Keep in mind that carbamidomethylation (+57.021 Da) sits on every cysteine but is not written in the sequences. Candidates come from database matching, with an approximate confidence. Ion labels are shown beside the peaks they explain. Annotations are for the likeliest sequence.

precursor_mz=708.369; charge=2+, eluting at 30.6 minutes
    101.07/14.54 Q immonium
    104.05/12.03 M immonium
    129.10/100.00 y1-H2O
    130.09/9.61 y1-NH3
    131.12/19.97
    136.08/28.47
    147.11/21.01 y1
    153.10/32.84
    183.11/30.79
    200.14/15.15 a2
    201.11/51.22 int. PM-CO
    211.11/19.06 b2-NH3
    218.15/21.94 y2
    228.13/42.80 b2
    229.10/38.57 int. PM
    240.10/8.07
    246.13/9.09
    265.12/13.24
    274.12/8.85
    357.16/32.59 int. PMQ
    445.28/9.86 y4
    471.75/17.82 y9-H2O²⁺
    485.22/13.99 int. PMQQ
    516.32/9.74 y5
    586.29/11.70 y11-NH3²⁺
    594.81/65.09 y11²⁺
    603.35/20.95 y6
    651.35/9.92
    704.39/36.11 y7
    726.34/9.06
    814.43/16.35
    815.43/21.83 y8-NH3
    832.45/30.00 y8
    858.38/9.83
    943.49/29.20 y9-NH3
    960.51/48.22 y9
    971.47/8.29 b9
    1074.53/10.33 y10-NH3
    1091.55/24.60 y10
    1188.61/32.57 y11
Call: LNPMQQTSANIAK
Estimated confidence: near certain
Modified residues: none
Elemental formula: C59H102N18O20S
Monoisotopic mass: 1414.7238 Da
Share of listed intensity explained: 80%
Cleavages seen: 10 of 12
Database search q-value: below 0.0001
Observed mass: 1414.723 Da
Residues whose order the peaks leave open: L1-N2, N10-I11

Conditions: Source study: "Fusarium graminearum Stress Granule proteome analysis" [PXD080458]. Sample origin: Fusarium graminearum. Sample conditions: extract: stress granule-enriched fraction. Digestion enzyme: trypsin. Spectrometer: Q Exactive.